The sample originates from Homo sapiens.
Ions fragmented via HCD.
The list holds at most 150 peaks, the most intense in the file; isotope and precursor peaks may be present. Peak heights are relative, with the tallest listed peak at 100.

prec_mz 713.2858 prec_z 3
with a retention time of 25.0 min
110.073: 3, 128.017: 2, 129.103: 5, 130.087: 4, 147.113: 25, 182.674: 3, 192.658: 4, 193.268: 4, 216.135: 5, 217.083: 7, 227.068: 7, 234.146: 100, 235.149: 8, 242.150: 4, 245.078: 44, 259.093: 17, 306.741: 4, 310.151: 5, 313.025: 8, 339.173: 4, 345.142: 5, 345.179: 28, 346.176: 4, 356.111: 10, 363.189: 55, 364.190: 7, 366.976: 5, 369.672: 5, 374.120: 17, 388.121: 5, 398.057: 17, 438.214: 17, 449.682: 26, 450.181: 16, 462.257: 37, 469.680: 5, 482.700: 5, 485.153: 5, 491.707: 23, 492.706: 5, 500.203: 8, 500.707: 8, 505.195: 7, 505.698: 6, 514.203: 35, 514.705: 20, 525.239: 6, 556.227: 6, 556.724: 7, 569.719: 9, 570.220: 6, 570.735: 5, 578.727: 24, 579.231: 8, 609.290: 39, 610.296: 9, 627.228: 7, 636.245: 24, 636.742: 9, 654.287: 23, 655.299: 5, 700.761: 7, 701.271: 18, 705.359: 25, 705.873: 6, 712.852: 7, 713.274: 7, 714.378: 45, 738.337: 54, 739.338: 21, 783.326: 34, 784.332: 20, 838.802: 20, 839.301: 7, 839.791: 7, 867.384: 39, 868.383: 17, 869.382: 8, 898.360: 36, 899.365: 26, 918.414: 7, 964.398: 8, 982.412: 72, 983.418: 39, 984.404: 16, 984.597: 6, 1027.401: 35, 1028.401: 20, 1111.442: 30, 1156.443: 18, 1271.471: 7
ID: ATHQSEEDEEDEEM(ox)VESK (high)
Molecular formula: C83H128N22O42S
Theoretical neutral mass: 2136.8277 Da
Measured neutral mass: 2136.836 Da
Identified fragments:
147.113 → y1
234.146 → y2
363.189 → y3
462.257 → y4
609.290 → y5
738.337 → y6
369.672 → y6++
867.384 → y7
982.412 → y8
491.707 → y8++
1111.442 → y9
556.227 → y9++
310.151 → b3
438.214 → b4
525.239 → b5
654.287 → b6
783.326 → b7
898.360 → b8
449.682 → b8++
1027.401 → b9
514.203 → b9++
1156.443 → b10
578.727 → b10++
1271.471 → b11
636.245 → b11++
700.761 → b12++
838.802 → b14++
129.103 → y1-H2O
130.087 → y1-NH3
216.135 → y2-H2O
345.179 → y3-H2O
918.414 → y8-CH4SO
964.398 → y8-H2O
482.700 → y8-H2O++
505.195 → b9-H2O++
569.719 → b10-H2O++
627.228 → b11-H2O++
217.083 → internal-SE
227.068 → internal-ED-H2O
245.078 → internal-ED
259.093 → internal-EE
345.142 → internal-QSE
356.111 → internal-EED-H2O
374.120 → internal-EED
110.073 → immonium H
235.149 → y2 13C
364.190 → y3 13C
450.181 → b8++ 13C
505.698 → b9-H2O++ 13C
514.705 → b9++ 13C
556.724 → y9++ 13C
570.220 → b10-H2O++ 13C
579.231 → b10++ 13C
610.296 → y5 13C
636.742 → b11++ 13C
739.338 → y6 13C
784.332 → b7 13C
839.301 → b14++ 13C
868.383 → y7 13C
869.382 → y7 13C2
899.365 → b8 13C
983.418 → y8 13C
1028.401 → b9 13C